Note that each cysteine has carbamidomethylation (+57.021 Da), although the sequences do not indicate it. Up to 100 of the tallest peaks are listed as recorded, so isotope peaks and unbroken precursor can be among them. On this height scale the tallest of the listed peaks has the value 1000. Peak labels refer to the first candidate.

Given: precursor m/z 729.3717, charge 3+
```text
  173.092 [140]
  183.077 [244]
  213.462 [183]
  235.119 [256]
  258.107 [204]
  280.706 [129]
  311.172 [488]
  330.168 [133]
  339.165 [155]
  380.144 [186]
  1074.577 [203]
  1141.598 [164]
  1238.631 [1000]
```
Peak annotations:
| m/z | ion |
|---|---|
| 1141.598 | y11 |
| 1238.631 | y12 +P |
| 258.107 | b3 +EAG |
| 183.077 | b2-H2O |
| 339.165 | b4-H2O |
| 173.092 | a2 |
| 235.119 | internal-PH |
| 330.168 | internal-SEI |
| 380.144 | internal-YSE |
Peptide candidates:
1) EAGVYSEIVPHTATAEEIAAK, probability 0.60
2) something else, probability 0.40
Neutral mass: 2185.093 Da

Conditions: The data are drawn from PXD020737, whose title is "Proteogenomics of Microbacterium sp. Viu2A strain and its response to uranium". Origin (species): Microbacterium sp. Sample conditions: strain: Viu2A. Protein cleavage by trypsin. Note that the instrument was Q Exactive HF.